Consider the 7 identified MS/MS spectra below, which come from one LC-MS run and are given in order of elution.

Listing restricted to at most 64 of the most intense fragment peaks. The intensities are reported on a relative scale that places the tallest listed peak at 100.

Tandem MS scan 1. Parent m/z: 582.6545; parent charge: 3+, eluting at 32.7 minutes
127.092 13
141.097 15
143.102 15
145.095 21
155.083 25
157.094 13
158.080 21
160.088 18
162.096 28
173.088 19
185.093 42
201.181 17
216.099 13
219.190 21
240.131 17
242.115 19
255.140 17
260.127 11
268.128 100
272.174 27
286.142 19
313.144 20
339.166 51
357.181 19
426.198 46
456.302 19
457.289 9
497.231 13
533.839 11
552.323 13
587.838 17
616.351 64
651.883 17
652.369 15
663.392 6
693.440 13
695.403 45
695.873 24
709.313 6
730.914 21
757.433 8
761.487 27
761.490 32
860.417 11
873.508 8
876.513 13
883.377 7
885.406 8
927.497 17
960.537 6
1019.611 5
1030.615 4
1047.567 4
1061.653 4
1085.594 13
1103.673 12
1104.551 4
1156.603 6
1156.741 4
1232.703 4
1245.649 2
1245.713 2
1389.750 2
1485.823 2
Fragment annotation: {"b_3-H2O+": 268.128, "y_10++": 616.351, "b_4-H2O+": 339.166, "b_5-H2O+": 426.198, "y_12++": 695.403, "b_2+": 185.093, "y_4+": 761.490, "y_2+": 272.174, "y_13++": 730.914, "b_3+": 286.142, "b_4+": 357.181, "internal TAS-H2O": 242.115, "y_11++": 651.883, "y_2-NH3+": 255.140, "y_9++": 587.838, "y_5+": 876.513, "internal SAG": 216.099, "b_6-H2O+": 497.231, "y_8++": 552.323, "internal TAS": 260.127, "y_12+": 1389.750}
Best candidate: [+42.0106]-AATASAGAGGIDGK[+304.2054]PR
Certainty: very strong
PTMs: acetylation on the N-terminus and an iTRAQ 8-plex tag on K14
Species: Homo sapiens
Residues the ladder does not order: A1-A2, G9-I11, G13-K14, P15-R16

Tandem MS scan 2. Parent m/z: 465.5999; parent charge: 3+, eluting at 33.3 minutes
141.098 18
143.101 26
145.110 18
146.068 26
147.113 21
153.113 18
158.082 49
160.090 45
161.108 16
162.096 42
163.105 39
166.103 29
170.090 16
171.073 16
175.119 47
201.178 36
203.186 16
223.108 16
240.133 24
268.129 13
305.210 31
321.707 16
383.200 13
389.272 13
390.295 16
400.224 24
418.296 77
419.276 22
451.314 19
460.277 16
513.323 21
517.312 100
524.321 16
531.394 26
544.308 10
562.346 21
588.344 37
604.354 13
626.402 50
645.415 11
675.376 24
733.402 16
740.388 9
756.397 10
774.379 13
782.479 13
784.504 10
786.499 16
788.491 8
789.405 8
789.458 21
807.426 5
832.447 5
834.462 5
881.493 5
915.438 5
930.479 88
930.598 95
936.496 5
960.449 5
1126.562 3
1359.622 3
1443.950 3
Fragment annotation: {"y_5+": 517.312, "b_1+": 418.296, "y_1+": 175.119, "y_6+": 588.344, "tag ion": 305.210, "y_7+": 675.376, "b_3+": 562.346}
Best candidate: [+304.2054]-LSGTGSAGATIR
Certainty: very strong
PTMs: an iTRAQ 8-plex tag on the N-terminus
Species: Homo sapiens
Residues the ladder does not order: S2-G3, T4-G5, G8-I11

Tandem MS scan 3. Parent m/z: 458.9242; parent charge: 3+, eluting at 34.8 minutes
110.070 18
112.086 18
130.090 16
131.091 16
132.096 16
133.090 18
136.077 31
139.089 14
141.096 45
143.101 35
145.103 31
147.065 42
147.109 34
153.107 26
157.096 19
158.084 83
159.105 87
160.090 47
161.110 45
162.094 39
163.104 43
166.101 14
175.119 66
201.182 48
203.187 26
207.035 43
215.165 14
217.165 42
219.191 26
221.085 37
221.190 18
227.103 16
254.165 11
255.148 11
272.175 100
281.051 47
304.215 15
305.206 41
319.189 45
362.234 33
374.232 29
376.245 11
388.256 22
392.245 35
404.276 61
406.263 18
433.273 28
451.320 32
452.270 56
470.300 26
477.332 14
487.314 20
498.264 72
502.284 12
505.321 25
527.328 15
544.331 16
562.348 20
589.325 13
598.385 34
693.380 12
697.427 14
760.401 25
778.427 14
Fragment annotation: {"y_2+": 272.175, "y_4+": 498.264, "y_1+": 175.119, "b_1+": 392.245, "b_2+": 505.321, "b_5-H2O+": 760.401, "b_3+": 562.348, "b_2-H2O+": 487.314, "Imm-R-NH3": 112.086, "b_3-H2O+": 544.331, "a_2+": 477.332, "b_5+": 778.427, "y_2-NH3+": 255.148}
Best candidate: [+304.2054]-SIGESVPEPR
Certainty: very strong
PTMs: an iTRAQ 8-plex tag on the N-terminus
Species: Homo sapiens
Residues the ladder does not order: E4-S5, P7-E8

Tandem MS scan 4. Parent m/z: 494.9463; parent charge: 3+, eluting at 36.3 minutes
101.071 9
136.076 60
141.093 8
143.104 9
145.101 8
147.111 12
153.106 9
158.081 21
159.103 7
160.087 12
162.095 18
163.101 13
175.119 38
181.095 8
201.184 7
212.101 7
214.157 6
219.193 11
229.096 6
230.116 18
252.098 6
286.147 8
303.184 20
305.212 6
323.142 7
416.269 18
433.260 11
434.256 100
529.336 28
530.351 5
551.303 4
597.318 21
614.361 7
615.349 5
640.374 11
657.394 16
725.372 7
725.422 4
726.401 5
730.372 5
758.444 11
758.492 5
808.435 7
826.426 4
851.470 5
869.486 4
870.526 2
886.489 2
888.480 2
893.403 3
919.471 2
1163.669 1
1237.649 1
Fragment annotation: {"b_1+": 434.256, "Imm-Y": 136.076, "y_1+": 175.119, "y_4+": 529.336, "b_2+": 597.318, "y_3+": 416.269, "y_5+": 657.394, "y_5-NH3+": 640.374, "y_6+": 758.444, "Imm-Q": 101.071, "y_2-NH3+": 286.147, "b_3+": 725.372, "tag ion": 305.212, "b_4+": 826.426, "y_7-NH3+": 869.486}
Best candidate: [+304.2054]-EYQTQLIQR
Certainty: very strong
PTMs: an iTRAQ 8-plex tag on the N-terminus
Species: Homo sapiens
Residues the ladder does not order: I7-Q8

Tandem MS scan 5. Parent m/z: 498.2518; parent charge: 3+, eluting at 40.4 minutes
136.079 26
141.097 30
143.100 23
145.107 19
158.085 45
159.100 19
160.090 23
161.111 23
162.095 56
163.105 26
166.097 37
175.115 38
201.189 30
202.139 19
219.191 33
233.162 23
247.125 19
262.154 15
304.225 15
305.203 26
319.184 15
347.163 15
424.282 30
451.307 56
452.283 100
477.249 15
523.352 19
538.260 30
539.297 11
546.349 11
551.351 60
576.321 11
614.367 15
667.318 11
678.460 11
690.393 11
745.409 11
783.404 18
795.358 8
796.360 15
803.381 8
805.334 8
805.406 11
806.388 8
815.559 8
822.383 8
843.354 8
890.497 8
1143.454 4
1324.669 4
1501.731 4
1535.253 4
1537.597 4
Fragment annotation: {"b_1+": 452.283, "b_2+": 551.351, "y_4+": 538.260, "a_1+": 424.282, "a_2+": 523.352, "y_2+": 262.154, "y_5+": 667.318, "y_6+": 795.358}
Best candidate: [+304.2054]-FVM[+15.9949]QEEFSR
Certainty: very strong
PTMs: an iTRAQ 8-plex tag on the N-terminus and oxidation on M3
Species: Homo sapiens
Residues the ladder does not order: E6-F7, S8-R9

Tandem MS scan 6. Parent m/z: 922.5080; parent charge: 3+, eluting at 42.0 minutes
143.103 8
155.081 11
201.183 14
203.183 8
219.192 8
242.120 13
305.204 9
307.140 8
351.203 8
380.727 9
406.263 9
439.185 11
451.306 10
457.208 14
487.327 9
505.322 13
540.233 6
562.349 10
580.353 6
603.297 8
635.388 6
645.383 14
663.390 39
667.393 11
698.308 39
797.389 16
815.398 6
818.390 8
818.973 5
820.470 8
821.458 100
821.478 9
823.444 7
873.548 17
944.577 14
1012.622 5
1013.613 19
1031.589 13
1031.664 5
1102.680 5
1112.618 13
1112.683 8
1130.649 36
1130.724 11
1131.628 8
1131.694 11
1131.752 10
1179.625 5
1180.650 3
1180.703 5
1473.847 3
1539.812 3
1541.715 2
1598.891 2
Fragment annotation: {"y_5+": 821.458, "b_4+": 663.390, "b_8-H2O+": 1013.613, "b_6+": 873.548, "b_4-H2O+": 645.383, "b_7+": 944.577, "b_8+": 1031.589, "b_2+": 505.322, "internal PG": 155.081, "y_3+": 667.393, "b_3+": 562.349, "b_1+": 406.263, "b_2-H2O+": 487.327, "b_9-H2O+": 1112.683, "y_2+": 580.353, "y_22++": 1180.650}
Best candidate: [+304.2054]-TVGTPIASVPGSTNTGTVPGSEK[+304.2054]
Certainty: strong
PTMs: an iTRAQ 8-plex tag on the N-terminus and an iTRAQ 8-plex tag on K23
Species: Homo sapiens
Residues the ladder does not order: P5-I6, V9-V18, P19-G20, E22-K23

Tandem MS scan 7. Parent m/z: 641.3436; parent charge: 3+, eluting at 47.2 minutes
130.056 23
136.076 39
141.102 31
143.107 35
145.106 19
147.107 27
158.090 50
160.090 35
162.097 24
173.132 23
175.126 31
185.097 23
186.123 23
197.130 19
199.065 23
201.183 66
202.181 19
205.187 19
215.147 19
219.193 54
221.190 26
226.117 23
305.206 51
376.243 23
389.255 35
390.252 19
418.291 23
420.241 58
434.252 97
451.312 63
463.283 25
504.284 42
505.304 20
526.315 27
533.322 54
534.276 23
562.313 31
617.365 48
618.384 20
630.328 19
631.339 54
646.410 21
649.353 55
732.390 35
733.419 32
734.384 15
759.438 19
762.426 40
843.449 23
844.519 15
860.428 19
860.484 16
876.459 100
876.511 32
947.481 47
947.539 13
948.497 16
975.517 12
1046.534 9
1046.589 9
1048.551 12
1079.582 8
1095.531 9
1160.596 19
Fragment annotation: {"b_5+": 876.459, "b_1+": 434.252, "b_3+": 649.353, "b_3-H2O+": 631.339, "y_1-NH3+": 158.090, "y_5+": 617.365, "y_8+": 947.481, "y_4+": 504.284, "b_4+": 762.426, "y_6+": 732.390, "y_3+": 389.255, "b_2+": 562.313, "y_3-H2O++": 186.123, "y_10+": 1160.596, "y_9+": 1046.534}
Best candidate: [+304.2054]-EQSLNVSQDLDTIR
Certainty: very strong
PTMs: an iTRAQ 8-plex tag on the N-terminus
Species: Homo sapiens
Residues the ladder does not order: S7-Q8, T12-R14

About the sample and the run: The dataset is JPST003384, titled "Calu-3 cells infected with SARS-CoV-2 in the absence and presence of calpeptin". The sample was sourced from Homo sapiens. The sample: strain: Calu-3; material: cells. Digestion protease: trypsin. Mass spectrometer: TripleTOF 5600.